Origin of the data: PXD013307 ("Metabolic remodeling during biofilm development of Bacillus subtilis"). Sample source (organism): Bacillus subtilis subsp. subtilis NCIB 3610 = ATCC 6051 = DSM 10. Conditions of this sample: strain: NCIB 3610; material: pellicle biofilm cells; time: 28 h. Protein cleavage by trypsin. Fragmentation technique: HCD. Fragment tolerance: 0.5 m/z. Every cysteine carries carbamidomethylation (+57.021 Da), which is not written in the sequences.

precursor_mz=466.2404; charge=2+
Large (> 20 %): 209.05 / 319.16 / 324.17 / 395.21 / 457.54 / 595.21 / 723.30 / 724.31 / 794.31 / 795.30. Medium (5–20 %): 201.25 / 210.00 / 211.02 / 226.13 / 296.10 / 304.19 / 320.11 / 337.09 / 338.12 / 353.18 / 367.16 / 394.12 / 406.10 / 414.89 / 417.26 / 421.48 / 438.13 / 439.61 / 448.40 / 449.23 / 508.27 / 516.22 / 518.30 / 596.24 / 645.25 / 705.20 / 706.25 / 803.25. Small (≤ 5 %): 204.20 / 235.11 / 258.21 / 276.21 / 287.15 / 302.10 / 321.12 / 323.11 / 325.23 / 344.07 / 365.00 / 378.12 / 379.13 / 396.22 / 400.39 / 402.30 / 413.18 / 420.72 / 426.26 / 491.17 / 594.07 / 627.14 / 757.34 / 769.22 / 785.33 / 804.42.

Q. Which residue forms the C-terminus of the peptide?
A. R, that is, arginine.

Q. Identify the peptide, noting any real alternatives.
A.
1. HAQSIGYR, confident

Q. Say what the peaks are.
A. {"b2": 209.05, "b3-H2O": 319.16, "b3": 337.09, "y2": 338.12, "y3-NH3": 378.12, "y3": 395.21, "b4-H2O": 406.10, "prec-H2O 2+": 457.54, "y4-NH3": 491.17, "y4": 508.27, "y5": 595.21, "y5 M+1": 596.24, "y6-NH3": 706.25, "y6": 723.30, "y6 M+1": 724.31, "b7": 757.34, "y7": 794.31, "y7 M+1": 795.30}

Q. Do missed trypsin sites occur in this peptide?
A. The peptide contains none.

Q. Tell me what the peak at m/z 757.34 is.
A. At m/z 757.34 the ion is b7, which denotes the first 7 residues (HAQSIGY), charge 1+.